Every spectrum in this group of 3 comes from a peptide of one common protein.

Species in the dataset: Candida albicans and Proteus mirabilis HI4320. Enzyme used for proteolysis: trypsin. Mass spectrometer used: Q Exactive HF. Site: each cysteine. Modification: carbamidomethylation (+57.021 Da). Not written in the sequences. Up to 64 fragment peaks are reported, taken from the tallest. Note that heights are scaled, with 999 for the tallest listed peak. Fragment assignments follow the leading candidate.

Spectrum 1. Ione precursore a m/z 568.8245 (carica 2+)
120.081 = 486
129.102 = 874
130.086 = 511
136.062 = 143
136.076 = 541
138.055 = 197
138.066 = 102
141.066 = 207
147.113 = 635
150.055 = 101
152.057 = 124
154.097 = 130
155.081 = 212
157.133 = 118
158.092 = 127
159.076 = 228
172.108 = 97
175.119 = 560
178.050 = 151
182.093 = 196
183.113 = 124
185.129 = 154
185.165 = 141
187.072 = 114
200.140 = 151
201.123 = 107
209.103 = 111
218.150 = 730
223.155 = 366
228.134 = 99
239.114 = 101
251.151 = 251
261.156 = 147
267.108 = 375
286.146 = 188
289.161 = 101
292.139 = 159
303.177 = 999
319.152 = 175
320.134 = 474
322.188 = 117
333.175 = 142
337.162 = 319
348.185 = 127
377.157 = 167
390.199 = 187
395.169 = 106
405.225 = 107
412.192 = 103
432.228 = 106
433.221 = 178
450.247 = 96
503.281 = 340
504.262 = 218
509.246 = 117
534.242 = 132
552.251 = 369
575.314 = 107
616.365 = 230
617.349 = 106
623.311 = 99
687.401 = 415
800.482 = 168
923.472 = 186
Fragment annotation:
147.113 → y1
218.150 → y2
333.175 → y3
390.199 → y4
503.281 → y5
616.365 → y6
687.401 → y7
800.482 → y8
337.162 → b3
450.247 → b4
129.102 → y1-H2O
130.086 → y1-NH3
200.140 → y2-H2O
201.123 → y2-NH3
182.093 → b2-H2O
319.152 → b3-H2O
320.134 → b3-NH3
432.228 → b4-H2O
433.221 → b4-NH3
504.262 → b5-NH3
172.108 → a2
322.188 → internal-AHI
Top hit: QAHIALLGDAK
Confidence in the match: confident, 99%

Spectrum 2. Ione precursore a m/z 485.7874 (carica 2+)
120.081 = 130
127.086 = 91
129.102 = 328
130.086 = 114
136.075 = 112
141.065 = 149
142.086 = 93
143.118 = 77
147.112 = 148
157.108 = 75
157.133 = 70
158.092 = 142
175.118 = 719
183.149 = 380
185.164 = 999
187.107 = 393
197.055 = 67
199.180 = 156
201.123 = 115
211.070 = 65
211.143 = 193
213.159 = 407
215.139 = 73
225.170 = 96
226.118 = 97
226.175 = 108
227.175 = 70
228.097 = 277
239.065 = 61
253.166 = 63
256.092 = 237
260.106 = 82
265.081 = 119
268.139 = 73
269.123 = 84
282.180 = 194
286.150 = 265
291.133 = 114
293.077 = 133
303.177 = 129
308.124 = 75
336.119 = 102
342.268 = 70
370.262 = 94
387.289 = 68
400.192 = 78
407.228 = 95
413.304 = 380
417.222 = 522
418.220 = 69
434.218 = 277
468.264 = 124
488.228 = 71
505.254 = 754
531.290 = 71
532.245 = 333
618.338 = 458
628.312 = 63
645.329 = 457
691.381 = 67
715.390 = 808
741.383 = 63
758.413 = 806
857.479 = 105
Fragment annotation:
175.118 → y1
303.177 → y2
417.222 → y3
532.245 → y4
645.329 → y5
758.413 → y6
857.479 → y7
213.159 → b2
157.108 → y1-H2O
158.092 → y1-NH3
286.150 → y2-NH3
400.192 → y3-NH3
741.383 → y6-NH3
185.164 → a2
Top hit: LVLLDNQR
Confidence in the match: confident, 99%

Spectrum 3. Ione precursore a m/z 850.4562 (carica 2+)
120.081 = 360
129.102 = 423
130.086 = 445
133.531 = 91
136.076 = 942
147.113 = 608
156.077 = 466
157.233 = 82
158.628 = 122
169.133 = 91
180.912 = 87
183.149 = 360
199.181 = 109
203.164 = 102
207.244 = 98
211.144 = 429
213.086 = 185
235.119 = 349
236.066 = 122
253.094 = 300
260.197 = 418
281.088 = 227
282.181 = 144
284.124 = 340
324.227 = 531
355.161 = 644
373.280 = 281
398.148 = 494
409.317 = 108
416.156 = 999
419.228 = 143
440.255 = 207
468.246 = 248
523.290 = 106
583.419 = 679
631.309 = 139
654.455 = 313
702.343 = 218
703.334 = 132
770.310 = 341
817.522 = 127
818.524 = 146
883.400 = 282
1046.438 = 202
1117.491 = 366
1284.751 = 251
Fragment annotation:
147.113 → y1
260.197 → y2
373.280 → y3
583.419 → y5
654.455 → y6
817.522 → y7
1284.751 → y12
416.156 → b3
770.310 → b7
883.400 → b8
1117.491 → b10
129.102 → y1-H2O
130.086 → y1-NH3
398.148 → b3-H2O
183.149 → internal-PL-CO
211.144 → internal-PL
235.119 → internal-HP
253.094 → internal-DH
282.181 → internal-APL
284.124 → internal-PGE
324.227 → internal-PLL
355.161 → internal-PGEA
419.228 → internal-AIYA
468.246 → internal-PGEAI
631.309 → internal-PGEAIY
136.076 → imm Y
Top hit: YDHPGEAIYAPLLLK
Confidence in the match: confident, 99%

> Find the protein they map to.
Acetolactate synthase (ilvG, B4F1U0, Proteus mirabilis).

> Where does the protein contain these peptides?
QAHIALLGDAK (306-316), YDHPGEAIYAPLLLK (346-360), LVLLDNQR (451-458).

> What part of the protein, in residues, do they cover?
Coverage = 34/549 residues = 6%.